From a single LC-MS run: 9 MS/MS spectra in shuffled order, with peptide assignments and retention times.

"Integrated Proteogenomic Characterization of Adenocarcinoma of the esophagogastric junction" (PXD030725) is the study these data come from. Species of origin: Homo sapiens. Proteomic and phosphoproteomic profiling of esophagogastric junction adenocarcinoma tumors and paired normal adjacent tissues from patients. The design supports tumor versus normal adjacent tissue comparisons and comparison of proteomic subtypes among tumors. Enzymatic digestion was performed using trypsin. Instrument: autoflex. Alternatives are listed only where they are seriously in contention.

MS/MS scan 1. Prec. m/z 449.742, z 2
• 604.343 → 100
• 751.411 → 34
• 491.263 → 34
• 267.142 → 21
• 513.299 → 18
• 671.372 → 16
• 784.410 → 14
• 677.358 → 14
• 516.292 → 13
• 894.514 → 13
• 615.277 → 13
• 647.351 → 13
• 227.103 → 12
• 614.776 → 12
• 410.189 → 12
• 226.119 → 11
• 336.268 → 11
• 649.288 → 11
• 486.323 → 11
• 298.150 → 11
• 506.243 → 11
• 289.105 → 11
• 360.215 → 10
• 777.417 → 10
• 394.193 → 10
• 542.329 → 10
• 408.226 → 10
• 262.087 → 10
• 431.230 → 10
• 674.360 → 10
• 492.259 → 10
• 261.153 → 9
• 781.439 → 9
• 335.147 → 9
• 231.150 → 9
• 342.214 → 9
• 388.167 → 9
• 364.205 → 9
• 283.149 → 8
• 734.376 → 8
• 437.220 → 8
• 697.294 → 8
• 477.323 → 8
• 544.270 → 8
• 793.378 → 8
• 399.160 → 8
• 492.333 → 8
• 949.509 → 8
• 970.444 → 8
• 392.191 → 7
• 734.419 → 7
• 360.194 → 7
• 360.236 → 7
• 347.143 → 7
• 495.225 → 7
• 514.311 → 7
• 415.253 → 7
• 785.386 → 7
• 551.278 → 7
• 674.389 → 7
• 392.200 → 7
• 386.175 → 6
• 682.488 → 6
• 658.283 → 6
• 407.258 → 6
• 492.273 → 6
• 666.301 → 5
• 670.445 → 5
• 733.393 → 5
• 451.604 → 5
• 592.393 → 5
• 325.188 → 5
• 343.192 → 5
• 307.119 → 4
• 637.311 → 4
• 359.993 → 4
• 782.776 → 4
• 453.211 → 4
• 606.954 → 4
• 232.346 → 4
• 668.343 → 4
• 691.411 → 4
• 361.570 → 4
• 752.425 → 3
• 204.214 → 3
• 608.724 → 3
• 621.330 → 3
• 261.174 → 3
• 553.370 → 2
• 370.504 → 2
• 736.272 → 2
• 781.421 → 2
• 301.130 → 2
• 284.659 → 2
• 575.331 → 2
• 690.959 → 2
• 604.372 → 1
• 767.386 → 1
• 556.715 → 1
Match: FFLMVNK [0.90]
Peaks accounted for: 604.343 is y5; 751.411 is y6; 491.263 is y4; 408.226 is b3; 261.153 is y2; 342.214 is y3-H2O; 392.200 is internal-FLM; 343.192 is y3-NH3
RT (min): 53.8

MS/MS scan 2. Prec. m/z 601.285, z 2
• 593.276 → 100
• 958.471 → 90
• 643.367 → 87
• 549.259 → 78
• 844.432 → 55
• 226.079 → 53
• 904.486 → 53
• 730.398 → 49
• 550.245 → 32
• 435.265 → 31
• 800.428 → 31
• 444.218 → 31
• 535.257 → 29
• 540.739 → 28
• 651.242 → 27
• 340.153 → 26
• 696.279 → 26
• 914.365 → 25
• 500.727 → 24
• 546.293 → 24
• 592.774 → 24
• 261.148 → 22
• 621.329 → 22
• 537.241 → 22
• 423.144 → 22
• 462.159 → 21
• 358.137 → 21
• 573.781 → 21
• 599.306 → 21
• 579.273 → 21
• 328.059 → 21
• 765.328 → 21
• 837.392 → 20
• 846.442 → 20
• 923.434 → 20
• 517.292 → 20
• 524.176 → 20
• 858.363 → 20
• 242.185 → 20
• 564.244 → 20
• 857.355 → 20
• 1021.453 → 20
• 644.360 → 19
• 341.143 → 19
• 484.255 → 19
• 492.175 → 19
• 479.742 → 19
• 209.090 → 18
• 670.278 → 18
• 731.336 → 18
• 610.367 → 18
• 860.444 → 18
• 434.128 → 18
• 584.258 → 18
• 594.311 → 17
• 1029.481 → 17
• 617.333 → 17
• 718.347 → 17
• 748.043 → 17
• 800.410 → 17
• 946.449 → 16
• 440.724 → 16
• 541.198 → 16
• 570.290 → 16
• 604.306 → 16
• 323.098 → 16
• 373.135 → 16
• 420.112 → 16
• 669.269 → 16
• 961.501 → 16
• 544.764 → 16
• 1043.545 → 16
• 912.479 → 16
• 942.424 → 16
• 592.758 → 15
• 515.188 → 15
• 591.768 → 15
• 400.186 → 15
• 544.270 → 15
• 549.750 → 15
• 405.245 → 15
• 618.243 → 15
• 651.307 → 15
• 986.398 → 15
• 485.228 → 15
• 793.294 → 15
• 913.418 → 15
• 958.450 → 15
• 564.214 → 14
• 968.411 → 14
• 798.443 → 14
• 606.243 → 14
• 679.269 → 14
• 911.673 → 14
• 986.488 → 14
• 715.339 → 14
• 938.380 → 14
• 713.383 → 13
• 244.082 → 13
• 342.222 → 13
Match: NENNSHAFIR [0.99]
Peaks accounted for: 958.471 is y8; 643.367 is y5; 844.432 is y7; 226.079 is b2-H2O; 730.398 is y6; 435.265 is y3; 535.257 is y9-H2O++; 696.279 is b6; 914.365 is b8; 592.774 is precursor-NH3++; 358.137 is b3; 479.742 is y8++; 541.198 is b5-H2O; 544.270 is y9++; 713.383 is y6-NH3
RT (min): 11.0

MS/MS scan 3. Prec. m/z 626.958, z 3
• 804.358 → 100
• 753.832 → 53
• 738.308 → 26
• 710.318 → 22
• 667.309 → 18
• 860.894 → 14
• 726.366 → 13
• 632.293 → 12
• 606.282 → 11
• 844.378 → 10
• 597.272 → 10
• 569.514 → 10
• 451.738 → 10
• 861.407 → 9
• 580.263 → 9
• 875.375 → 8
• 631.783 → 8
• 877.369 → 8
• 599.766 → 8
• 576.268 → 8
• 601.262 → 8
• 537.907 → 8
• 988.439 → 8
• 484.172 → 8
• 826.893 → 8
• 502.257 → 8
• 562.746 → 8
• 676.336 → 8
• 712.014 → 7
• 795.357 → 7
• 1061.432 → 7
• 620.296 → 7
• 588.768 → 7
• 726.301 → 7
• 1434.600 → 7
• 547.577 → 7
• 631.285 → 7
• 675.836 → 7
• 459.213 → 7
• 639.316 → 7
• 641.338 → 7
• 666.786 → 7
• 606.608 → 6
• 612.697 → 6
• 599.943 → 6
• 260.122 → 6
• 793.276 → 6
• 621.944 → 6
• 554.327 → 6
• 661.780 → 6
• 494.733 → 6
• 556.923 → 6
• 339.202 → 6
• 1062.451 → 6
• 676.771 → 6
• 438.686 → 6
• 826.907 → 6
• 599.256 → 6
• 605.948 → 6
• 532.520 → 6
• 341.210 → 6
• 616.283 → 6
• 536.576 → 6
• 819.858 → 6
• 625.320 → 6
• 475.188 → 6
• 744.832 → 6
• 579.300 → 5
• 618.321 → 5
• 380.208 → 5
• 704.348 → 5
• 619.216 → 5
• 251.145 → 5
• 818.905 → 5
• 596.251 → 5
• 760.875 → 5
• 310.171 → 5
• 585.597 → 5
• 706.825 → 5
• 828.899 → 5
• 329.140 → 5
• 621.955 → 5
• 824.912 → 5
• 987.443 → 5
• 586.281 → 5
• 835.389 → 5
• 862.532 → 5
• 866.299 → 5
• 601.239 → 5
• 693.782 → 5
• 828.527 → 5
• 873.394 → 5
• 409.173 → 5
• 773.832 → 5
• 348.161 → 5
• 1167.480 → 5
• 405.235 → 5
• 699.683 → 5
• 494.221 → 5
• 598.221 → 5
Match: ASITSSASLWHHC[Carbamidomethyl]EHR [0.99]
Peaks accounted for: 804.358 is y13++; 753.832 is y12++; 738.308 is y5; 710.318 is y11++; 860.894 is y14++; 875.375 is y6; 631.783 is y9++ M+1; 601.262 is y4; 795.357 is y13-H2O++; 1061.432 is y7; 631.285 is y9++; 536.576 is y13+++; 744.832 is y12-H2O++; 618.321 is b7
RT (min): 18.9

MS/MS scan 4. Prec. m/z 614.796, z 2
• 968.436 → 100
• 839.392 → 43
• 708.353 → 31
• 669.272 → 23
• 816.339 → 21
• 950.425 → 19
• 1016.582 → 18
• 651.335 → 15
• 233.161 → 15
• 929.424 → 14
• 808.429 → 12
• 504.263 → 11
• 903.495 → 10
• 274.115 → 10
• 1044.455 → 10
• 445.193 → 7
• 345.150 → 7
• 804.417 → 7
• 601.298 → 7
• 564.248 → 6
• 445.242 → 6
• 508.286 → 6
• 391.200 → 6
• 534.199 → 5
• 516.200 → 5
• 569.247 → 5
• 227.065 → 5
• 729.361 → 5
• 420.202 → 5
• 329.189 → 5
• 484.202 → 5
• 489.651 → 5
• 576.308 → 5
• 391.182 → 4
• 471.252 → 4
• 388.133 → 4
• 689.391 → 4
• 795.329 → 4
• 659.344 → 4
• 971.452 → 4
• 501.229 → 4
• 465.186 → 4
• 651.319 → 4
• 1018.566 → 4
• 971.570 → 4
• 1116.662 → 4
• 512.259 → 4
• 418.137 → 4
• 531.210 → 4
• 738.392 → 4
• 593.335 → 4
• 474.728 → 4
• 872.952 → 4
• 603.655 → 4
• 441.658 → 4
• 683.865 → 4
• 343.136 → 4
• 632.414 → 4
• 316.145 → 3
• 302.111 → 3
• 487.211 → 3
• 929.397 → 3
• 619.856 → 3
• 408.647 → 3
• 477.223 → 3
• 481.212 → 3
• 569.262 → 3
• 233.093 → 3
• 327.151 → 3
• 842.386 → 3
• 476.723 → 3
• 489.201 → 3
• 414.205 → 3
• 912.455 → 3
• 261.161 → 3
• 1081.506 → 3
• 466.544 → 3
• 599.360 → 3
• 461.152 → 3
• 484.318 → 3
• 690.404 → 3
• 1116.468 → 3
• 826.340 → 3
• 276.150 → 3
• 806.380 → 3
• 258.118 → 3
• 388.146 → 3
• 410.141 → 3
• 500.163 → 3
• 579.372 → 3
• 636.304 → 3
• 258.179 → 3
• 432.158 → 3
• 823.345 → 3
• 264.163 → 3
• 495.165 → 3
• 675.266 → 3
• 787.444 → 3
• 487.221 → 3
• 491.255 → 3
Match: FIEMGFIDEK [0.99]
Peaks accounted for: 968.436 is y8; 839.392 is y7; 708.353 is y6; 950.425 is y8-H2O; 651.335 is y5; 233.161 is a2; 504.263 is y4; 420.202 is y7++; 391.182 is y3; 261.161 is b2; 1081.506 is y9
RT (min): 60.5

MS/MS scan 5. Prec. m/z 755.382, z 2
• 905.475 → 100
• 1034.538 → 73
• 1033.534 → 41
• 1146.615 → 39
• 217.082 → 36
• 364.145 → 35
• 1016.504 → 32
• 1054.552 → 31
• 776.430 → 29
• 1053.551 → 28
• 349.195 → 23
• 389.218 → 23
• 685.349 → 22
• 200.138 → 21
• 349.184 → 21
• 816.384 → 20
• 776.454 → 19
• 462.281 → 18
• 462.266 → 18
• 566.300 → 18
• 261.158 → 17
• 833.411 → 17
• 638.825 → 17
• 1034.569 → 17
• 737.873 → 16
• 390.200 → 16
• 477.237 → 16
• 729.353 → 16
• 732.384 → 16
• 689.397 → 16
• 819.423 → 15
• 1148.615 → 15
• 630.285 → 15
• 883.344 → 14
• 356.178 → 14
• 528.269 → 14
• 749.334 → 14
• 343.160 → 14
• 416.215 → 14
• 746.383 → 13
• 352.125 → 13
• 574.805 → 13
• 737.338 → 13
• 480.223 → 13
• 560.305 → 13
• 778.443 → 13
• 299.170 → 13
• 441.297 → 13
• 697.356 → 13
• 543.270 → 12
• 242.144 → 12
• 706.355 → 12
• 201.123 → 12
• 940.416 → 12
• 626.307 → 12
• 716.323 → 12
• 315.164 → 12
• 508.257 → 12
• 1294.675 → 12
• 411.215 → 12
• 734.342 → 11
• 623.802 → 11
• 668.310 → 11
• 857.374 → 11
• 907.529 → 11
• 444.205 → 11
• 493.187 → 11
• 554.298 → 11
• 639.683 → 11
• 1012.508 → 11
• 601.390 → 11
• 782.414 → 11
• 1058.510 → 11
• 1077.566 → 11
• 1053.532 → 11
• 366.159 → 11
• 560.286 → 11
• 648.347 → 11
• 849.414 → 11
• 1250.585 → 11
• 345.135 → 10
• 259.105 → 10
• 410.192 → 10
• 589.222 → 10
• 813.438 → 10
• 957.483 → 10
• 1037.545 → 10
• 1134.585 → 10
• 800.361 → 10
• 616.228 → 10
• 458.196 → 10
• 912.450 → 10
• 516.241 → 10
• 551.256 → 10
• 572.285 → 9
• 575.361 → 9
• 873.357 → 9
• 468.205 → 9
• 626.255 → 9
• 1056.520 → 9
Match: SEFLQESNLIMAK [0.99]
Peaks accounted for: 905.475 is y8; 1033.534 is y9; 1146.615 is y10; 217.082 is b2; 364.145 is b3; 1016.504 is y9-NH3; 776.430 is y7; 349.195 is y3; 389.218 is internal-FLQ; 200.138 is y2-H2O; 462.281 is y4; 638.825 is y11-NH3++; 390.200 is internal-EFL; 477.237 is b4; 689.397 is y6; 746.383 is precursor-H2O++; 201.123 is y2-NH3; 716.323 is b6-H2O; 315.164 is internal-SNL; 508.257 is y9-H2O++; 734.342 is b6; 575.361 is y5
RT (min): 57.2

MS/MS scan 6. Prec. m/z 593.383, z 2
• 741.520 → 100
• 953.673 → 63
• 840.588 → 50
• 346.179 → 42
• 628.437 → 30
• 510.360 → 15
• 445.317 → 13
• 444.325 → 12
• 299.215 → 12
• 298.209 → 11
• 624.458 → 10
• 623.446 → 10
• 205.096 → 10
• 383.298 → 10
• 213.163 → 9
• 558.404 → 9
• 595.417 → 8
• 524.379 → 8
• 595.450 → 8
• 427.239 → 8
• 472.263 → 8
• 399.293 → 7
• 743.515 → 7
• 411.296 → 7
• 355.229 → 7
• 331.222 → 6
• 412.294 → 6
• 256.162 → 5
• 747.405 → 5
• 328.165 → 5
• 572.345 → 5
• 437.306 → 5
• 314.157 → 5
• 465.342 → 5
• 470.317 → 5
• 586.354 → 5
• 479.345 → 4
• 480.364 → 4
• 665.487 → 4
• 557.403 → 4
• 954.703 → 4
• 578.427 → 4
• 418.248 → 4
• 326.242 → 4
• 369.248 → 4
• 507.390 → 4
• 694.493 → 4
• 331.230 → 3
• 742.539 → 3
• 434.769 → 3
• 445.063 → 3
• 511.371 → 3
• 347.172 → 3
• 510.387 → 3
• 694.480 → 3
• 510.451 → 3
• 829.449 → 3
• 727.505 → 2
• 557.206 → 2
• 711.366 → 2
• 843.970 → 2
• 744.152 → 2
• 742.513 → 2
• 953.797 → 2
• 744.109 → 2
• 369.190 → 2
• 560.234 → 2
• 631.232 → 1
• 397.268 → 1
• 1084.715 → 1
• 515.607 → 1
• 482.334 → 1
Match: TMLVLALLLAK [0.99]
Peaks accounted for: 741.520 is y7; 953.673 is y9; 840.588 is y8; 346.179 is b3; 628.437 is y6; 427.239 is b4-H2O; 411.296 is internal-LALL; 328.165 is b3-H2O; 557.403 is y5; 326.242 is internal-LVL; 331.230 is y3; 1084.715 is y10
RT (min): 87.3

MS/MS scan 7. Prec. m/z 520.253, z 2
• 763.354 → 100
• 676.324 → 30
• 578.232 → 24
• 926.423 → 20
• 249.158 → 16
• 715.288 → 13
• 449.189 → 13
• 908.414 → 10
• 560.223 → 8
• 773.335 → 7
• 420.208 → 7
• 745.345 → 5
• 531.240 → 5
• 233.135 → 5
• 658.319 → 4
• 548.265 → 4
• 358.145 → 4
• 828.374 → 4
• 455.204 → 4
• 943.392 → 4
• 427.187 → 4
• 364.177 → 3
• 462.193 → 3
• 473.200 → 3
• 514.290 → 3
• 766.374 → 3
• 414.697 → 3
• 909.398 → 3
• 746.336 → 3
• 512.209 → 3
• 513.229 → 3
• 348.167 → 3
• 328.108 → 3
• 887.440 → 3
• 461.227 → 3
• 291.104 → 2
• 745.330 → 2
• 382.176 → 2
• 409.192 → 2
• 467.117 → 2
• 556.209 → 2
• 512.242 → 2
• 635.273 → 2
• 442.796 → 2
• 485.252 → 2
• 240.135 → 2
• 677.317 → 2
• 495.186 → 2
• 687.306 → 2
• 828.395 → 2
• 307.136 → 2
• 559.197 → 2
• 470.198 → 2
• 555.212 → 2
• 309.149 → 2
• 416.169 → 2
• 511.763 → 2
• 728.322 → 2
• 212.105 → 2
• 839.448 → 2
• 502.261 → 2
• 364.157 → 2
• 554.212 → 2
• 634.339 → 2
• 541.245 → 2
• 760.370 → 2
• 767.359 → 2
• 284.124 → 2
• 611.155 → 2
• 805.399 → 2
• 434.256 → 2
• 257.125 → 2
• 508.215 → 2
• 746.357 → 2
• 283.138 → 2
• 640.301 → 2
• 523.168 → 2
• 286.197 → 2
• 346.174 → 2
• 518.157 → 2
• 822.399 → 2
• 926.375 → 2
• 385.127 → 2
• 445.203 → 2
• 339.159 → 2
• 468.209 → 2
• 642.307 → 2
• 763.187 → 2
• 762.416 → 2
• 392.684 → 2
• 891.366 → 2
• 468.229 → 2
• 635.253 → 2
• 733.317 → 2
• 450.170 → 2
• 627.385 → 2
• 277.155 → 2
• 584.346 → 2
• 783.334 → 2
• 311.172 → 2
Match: LYSGAQTDGK [0.99]
Peaks accounted for: 763.354 is y8; 676.324 is y7; 926.423 is y9; 249.158 is a2; 908.414 is y9-H2O; 420.208 is y4; 745.345 is y8-H2O; 531.240 is y5-NH3; 658.319 is y7-H2O; 548.265 is y5; 455.204 is y9-NH3++; 909.398 is y9-NH3; 746.336 is y8-NH3; 382.176 is y8++; 257.125 is internal-GAQ; 346.174 is b3-H2O; 277.155 is b2
RT (min): 8.5

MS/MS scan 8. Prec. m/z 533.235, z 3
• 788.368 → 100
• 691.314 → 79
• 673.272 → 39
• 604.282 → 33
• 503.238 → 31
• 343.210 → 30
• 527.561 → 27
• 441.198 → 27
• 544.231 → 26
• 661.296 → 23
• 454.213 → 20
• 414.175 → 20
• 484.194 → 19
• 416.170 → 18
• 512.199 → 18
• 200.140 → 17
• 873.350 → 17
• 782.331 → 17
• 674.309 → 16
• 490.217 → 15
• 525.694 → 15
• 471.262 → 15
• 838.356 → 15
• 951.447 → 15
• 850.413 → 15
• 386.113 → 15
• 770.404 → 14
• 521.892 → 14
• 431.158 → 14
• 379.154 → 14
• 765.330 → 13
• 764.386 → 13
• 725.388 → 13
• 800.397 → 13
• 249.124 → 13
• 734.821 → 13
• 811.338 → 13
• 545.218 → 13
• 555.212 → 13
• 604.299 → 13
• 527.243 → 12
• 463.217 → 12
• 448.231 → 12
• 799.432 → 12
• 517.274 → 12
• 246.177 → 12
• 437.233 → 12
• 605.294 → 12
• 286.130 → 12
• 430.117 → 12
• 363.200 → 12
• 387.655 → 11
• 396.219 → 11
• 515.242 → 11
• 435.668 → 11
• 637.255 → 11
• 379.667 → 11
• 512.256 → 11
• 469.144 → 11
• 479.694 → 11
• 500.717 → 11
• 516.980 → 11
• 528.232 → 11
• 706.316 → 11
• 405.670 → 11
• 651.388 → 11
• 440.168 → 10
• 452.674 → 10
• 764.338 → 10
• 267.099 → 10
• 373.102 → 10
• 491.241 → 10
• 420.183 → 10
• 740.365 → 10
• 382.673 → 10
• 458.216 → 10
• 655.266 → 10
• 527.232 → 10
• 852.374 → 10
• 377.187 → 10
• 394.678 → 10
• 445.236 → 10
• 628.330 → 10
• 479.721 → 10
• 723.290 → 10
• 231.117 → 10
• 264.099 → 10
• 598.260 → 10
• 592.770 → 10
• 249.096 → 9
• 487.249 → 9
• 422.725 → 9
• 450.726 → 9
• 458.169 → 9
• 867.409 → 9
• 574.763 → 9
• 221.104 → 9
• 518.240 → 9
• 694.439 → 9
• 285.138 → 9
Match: EFHMQHPSTC[Carbamidomethyl]PAR [0.99]
Peaks accounted for: 788.368 is y7; 691.314 is y6; 673.272 is b5; 604.282 is y5; 503.238 is y4; 343.210 is y3; 527.561 is precursor-NH3+++; 441.198 is y11+++; 544.231 is internal-FHMQ; 661.296 is y11++; 454.213 is y8-H2O++; 414.175 is b3; 249.124 is a2; 734.821 is y12++; 545.218 is b4; 527.243 is y9++; 463.217 is y8++; 405.670 is b6++; 655.266 is b5-H2O; 527.232 is precursor-H2O+++; 592.770 is y10++; 518.240 is y9-H2O++
RT (min): 12.3

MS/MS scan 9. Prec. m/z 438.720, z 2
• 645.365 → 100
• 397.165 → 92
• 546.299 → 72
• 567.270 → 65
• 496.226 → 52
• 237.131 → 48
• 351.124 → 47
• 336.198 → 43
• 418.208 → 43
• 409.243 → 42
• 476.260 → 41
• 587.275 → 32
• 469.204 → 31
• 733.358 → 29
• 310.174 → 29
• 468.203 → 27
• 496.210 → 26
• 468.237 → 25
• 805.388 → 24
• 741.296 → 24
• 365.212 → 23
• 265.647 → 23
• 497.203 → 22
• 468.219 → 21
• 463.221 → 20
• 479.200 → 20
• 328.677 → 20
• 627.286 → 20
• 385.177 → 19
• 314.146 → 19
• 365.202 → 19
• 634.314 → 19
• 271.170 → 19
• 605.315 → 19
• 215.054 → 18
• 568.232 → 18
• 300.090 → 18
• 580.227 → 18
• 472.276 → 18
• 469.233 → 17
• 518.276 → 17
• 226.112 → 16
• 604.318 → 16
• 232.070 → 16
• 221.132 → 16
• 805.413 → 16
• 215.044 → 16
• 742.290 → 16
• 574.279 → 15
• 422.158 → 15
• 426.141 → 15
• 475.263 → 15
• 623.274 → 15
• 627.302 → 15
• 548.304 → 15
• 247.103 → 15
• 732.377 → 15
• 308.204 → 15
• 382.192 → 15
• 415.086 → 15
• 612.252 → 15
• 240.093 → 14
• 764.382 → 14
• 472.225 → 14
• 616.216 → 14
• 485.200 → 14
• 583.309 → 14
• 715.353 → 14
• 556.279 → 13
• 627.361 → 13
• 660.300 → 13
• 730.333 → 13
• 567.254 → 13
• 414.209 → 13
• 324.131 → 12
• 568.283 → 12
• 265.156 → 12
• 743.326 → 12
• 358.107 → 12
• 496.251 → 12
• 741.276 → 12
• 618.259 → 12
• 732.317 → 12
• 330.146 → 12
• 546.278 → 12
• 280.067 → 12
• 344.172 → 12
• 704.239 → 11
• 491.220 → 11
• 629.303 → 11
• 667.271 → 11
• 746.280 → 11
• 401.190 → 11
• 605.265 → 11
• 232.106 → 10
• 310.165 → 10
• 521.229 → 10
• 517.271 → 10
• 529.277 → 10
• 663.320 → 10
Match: AC[Carbamidomethyl]VHVYK [0.99]
Peaks accounted for: 645.365 is y5; 546.299 is y4; 567.270 is b5; 409.243 is y3; 310.174 is y2; 468.203 is b4; 805.413 is y6; 730.333 is b6; 529.277 is y4-NH3
RT (min): 8.1